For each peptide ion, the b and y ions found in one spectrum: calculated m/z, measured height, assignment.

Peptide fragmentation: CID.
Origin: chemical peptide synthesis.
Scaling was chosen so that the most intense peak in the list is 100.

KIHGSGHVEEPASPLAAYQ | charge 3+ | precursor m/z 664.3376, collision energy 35
242.186 1 b2
262.153 1 b5^2
290.664 1 b6^2
310.140 44 y2
359.193 1 b7^2
379.245 1 b3
381.177 11 y3
408.727 3 b8^2
436.267 1 b4
452.214 9 y4
473.249 5 b9^2
523.299 2 b5
537.770 46 b10^2
565.298 2 y5
580.320 3 b6
586.296 4 b11^2
621.815 15 b12^2
706.346 1 y13^2
717.379 1 b7
734.857 1 y14^2
749.383 5 y7
770.399 40 b15^2
778.373 3 y15^2
805.918 100 b16^2
806.884 50 y16^2
816.448 5 b8
820.420 1 y8
875.413 5 y17^2
917.473 5 y9
931.955 3 y18^2
945.490 2 b9
1046.515 1 y10
1074.533 4 b10
1171.585 1 b11
1175.558 1 y11
1242.623 1 b12
1274.626 1 y12
1329.655 1 b13
1468.707 1 y14

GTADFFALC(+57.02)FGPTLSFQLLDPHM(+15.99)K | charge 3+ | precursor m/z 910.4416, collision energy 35
294.148 3 y2
322.147 1 y5^2
345.140 7 b4
431.207 4 y3
435.231 10 y7^2
492.209 26 b5
499.260 4 y8^2
528.260 71 y4
572.795 3 y9^2
616.311 5 y10^2
639.277 29 b6
643.287 19 y5
672.853 6 y11^2
710.314 33 b7
756.371 9 y6
771.903 89 y13^2
823.398 56 b8
869.455 10 y7
873.948 100 y15^2
983.429 21 b9
997.514 3 y8
1130.498 35 b10
1144.582 6 y9
1187.519 16 b11
1218.588 13 b22^2
1231.614 9 y10
1292.106 6 b23^2
1336.648 3 y23^2
1344.698 3 y11
1385.620 2 b13
1498.703 3 b14
1542.798 3 y13
1732.804 1 b16
1973.947 1 b18

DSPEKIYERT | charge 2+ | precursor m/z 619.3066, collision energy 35
203.066 1 b2
276.167 5 y2
279.132 1 b5^2
300.119 1 b3
341.182 1 y5^2
405.209 6 y3
405.229 6 y6^2
417.206 1 b7^2
429.162 3 b4
481.727 1 b8^2
518.277 100 y8^2
557.257 4 b5
559.777 19 b9^2
561.793 83 y9^2
568.273 36 y4
670.341 7 b6
681.357 25 y5
809.452 15 y6
833.404 2 b7
938.494 4 y7
962.447 5 b8
1035.547 4 y8
1118.548 1 b9
1122.579 1 y9

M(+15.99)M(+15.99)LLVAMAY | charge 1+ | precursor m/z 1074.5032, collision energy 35
295.078 1 b2
384.159 1 y3
408.162 5 b3
455.196 1 y4
521.246 10 b4
554.264 1 y5
620.315 17 b5
667.348 2 y6
691.352 20 b6
780.432 6 y7
822.392 46 b7
893.429 100 b8
927.468 1 y8

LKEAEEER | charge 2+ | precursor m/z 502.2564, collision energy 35
175.119 7 y1
242.186 17 b2
286.158 3 b5^2
304.162 20 y2
350.679 1 b6^2
371.229 11 b3
415.201 4 b7^2
433.204 7 y3
442.266 4 b4
445.714 18 y7^2
562.247 10 y4
571.309 4 b5
633.284 35 y5
700.351 11 b6
762.326 100 y6
829.394 11 b7
890.421 2 y7

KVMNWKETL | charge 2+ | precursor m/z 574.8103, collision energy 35
228.171 9 b2
233.150 21 y2
237.131 1 b4^2
330.170 4 b5^2
338.687 2 y5^2
359.211 25 b3
362.192 4 y3
394.218 1 b6^2
395.708 2 y6^2
458.739 27 b7^2
461.229 15 y7^2
473.254 8 b4
490.287 27 y4
509.263 100 b8^2
510.763 9 y8^2
659.333 41 b5
676.366 33 y5
787.428 36 b6
790.409 32 y6
916.471 27 b7
921.450 81 y7
1017.519 1 b8
1020.518 67 y8

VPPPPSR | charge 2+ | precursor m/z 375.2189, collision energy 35
175.119 5 y1
197.128 39 b2
262.151 1 y2
277.158 36 y5^2
294.181 4 b3
325.685 40 y6^2
359.204 4 y3
391.234 1 b4
456.257 5 y4
488.287 1 b5
553.309 100 y5
575.319 1 b6
650.362 1 y6